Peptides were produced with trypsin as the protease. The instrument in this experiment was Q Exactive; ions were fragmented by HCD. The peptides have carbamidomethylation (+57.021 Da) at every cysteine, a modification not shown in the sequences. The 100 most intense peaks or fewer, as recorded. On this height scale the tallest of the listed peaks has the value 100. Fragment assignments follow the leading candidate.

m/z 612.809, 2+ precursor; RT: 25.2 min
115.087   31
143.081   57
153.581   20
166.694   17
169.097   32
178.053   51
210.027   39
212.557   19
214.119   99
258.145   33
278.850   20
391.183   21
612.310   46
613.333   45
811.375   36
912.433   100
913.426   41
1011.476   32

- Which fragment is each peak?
  391.183 y(3), 811.375 y(6), 912.433 y(7), 143.081 b(2), 214.119 b(3), 258.145 y(2)-H2O, 115.087 a(2)

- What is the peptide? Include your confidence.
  {"AAAVTYEKDEK": 0.99}

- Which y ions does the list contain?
  y3, y6 and y7.

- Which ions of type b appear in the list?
  b2 and b3.

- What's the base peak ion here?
  m/z 912.433: y(7), the last 7 residues (TYEKDEK), charge 1+.

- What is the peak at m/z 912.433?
  mz=912.433; ion=y(7); description=the last 7 residues (TYEKDEK), charge 1+